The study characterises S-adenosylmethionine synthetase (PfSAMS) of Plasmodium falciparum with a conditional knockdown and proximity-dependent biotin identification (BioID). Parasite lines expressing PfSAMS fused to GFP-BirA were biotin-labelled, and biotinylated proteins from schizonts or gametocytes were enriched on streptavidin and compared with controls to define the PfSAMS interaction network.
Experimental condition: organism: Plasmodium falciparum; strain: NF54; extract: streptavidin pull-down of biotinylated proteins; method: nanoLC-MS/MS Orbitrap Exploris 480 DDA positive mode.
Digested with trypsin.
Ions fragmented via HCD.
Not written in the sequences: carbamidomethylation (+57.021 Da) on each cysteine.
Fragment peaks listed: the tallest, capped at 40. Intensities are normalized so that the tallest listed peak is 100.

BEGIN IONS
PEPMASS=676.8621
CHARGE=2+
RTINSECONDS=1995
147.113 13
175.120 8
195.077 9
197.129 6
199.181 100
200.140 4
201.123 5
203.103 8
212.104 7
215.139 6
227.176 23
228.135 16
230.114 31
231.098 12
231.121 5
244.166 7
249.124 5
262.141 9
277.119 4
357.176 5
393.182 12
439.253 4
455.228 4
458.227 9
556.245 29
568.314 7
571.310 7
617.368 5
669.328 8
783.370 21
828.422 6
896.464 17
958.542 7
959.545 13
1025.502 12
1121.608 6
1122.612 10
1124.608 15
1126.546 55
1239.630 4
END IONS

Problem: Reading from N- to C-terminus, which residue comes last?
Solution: Residue: lysine (K).

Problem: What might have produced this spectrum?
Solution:
- LITEINIYMDK [0.99]

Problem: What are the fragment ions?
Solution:
ion	m/z
a2	199.181
y9	1126.546
y4	556.245
b2	227.176
y6	783.370
y7	896.464
internal-IN	228.135
y1	147.113
y3	393.182
y8	1025.502
internal-TE	231.098
internal-TEIN	458.227
y2	262.141
internal-TE-CO	203.103
y5	669.328
internal-IT	215.139
internal-IT-H2O	197.129
internal-EIN	357.176
y10	1239.630
internal-IN-CO	200.140
b4-H2O	439.253